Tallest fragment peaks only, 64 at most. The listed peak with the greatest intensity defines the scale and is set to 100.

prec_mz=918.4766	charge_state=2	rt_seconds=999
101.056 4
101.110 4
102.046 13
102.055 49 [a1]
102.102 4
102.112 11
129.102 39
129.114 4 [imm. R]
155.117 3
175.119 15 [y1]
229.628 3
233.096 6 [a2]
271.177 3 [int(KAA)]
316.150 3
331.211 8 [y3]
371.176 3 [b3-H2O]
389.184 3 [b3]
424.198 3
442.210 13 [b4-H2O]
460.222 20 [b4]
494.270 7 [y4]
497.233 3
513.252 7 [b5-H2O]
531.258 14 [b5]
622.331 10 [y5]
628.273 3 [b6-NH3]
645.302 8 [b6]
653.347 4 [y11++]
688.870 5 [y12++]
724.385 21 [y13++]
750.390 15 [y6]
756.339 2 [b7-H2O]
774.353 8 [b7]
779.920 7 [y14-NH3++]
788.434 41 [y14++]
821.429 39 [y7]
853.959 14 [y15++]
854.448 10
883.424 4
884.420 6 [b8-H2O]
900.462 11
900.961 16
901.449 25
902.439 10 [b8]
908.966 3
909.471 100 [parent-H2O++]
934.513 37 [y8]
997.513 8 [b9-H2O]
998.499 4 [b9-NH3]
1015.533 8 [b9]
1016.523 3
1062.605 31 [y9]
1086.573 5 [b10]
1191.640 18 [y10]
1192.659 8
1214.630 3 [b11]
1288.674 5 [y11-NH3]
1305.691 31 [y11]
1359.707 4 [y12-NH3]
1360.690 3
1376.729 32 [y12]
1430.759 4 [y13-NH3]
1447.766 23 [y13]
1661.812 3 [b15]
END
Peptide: EMKAANEKLAQQYGVR
Confidence: 0.99
Close rivals: -
Elemental formula: C78H130N24O25S | Protein match: Thioredoxin domain (Amuc_0147, B2ULU7) | Residues: 91-106 | Protein's organism: Akkermansia muciniphila | Neutral mass: 1834.939 Da | Stretches of unproven order: G14-V15

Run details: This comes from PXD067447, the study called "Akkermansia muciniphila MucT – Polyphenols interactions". The material is from Akkermansia muciniphila ATCC BAA-835. Enzyme: trypsin. MS/MS on Orbitrap Exploris 480, fragmentation by HCD.